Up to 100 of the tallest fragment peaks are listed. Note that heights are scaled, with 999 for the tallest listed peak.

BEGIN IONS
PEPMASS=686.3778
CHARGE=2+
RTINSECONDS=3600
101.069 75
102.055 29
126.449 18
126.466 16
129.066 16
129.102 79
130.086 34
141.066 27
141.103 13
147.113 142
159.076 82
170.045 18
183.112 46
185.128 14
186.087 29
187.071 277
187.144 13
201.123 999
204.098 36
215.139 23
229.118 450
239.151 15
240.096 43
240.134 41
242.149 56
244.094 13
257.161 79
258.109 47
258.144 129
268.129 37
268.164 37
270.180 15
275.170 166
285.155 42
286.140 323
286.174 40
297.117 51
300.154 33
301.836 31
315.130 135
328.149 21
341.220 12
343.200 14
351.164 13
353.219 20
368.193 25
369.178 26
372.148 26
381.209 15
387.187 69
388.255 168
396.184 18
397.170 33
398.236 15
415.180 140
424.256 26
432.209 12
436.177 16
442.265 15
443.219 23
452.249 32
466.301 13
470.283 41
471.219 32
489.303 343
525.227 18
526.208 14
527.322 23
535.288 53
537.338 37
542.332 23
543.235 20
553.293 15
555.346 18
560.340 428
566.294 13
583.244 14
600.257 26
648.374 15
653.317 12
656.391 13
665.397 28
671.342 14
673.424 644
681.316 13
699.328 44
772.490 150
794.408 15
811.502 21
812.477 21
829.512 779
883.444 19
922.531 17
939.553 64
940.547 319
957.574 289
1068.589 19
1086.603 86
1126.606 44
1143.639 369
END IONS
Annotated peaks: 147.113 = y(1), 275.170 = y(2), 388.255 = y(3), 489.303 = y(4), 560.340 = y(5), 673.424 = y(6), 772.490 = y(7), 829.512 = y(8), 957.574 = y(9), 1086.603 = y(10), 1143.639 = y(11), 229.118 = b(2), 286.140 = b(3), 415.180 = b(4), 543.235 = b(5), 600.257 = b(6), 699.328 = b(7), 883.444 = b(9), 129.102 = y(1)-H2O, 130.086 = y(1)-NH3, 257.161 = y(2)-H2O, 542.332 = y(5)-H2O, 656.391 = y(6)-NH3, 811.502 = y(8)-H2O, 812.477 = y(8)-NH3, 939.553 = y(9)-H2O, 940.547 = y(9)-NH3, 470.283 = y(9)-H2O^2+, 1068.589 = y(10)-H2O, 1126.606 = y(11)-NH3, 268.129 = b(3)-H2O, 397.170 = b(4)-H2O, 525.227 = b(5)-H2O, 526.208 = b(5)-NH3, 681.316 = b(7)-H2O, 794.408 = b(8)-H2O, 201.123 = a(2), 258.144 = a(3), 387.187 = a(4), 159.076 = GE-CO internal, 185.128 = LA internal, 186.087 = QG internal, 187.071 = GE internal, 187.144 = TL-CO internal, 215.139 = TL internal, 240.096 = EQ-H2O internal, 242.149 = LQ internal, 258.109 = EQ internal, 268.164 = LAT-H2O internal, 270.180 = GVL internal, 285.155 = QGV internal, 286.174 = LAT internal, 297.117 = GEQ-H2O internal, 300.154 = LGE internal, 315.130 = GEQ internal, 341.220 = GVLA internal, 372.148 = GEQG internal, 398.236 = QGVL internal, 102.055 = Imm-E
ID: DLGEQGVLATLQK
Match confidence: high, 99%
Not ruled out: none
Theoretical neutral mass: 1370.7405 Da | Precursor error: +0.4 ppm | Share of listed intensity explained: 89% | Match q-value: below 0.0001 | Species: Sordaria macrospora | Precursor neutral mass: 1370.741 Da | Order not fixed by the main ion series: D1-L2

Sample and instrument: The biological source of the sample is Sordaria macrospora. Recorded for this sample: strain: R19027 (wild type); genotype: wild type; genome: PRJNA391581; material: mycelium; time: 7 days; medium: BMM liquid medium; method: trypsin digestion, pH 8. Proteolysis was carried out with trypsin.